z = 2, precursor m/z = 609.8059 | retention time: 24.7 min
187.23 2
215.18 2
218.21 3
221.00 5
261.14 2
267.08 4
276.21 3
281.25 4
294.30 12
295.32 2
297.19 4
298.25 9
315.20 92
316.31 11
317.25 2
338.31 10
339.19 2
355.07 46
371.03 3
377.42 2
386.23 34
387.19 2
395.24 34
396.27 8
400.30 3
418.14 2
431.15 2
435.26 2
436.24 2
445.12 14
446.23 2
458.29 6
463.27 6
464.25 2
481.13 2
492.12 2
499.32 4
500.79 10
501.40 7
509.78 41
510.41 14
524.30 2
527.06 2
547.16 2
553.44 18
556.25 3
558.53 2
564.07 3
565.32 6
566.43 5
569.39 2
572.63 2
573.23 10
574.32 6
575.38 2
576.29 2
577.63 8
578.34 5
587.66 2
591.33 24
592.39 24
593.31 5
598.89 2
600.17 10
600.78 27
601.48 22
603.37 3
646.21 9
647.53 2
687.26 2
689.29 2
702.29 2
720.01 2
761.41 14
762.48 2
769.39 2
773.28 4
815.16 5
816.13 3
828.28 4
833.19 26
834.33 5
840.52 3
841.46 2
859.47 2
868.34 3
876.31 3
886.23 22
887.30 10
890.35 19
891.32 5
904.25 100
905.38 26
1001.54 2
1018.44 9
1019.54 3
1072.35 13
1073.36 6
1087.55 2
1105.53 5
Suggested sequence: ISQEDM[+15.9949]IAPAK
Certainty: 99%
Alternative assignments: -
Modified residues: oxidation on M6; Elemental formula: C51H87N13O19S; Bonds covered: 10 of 10; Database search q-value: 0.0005; Taxon: Butyrivibrio fibrisolvens; Measured neutral mass: 1217.597 Da; Stretches of unproven order: none
Marked peaks:
y2	218.21
y3-H2O	297.19
y3-NH3	298.25
y3	315.20
y4	386.23
y4 iso1	387.19
b4	458.29
y5	499.32
y9-H2O(2+)	500.79
y9(2+)	509.78
y10(2+)	553.44
b5-NH3	556.25
b5	573.23
prec-H2O(2+)	600.78
y6	646.21
y7	761.41
y7 iso1	762.48
b7	833.19
b7 iso1	834.33
b8-H2O	886.23
y8	890.35
y8 iso1	891.32
b8	904.25
b8 iso1	905.38
y9	1018.44
y9 iso1	1019.54
b10	1072.35
b10 iso1	1073.36
y10	1105.53

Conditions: Sample details: medium: YCFA medium. Digestion: trypsin. Fragmentation type: CID. Fragment masses are of low resolution, good to about 0.5 m/z.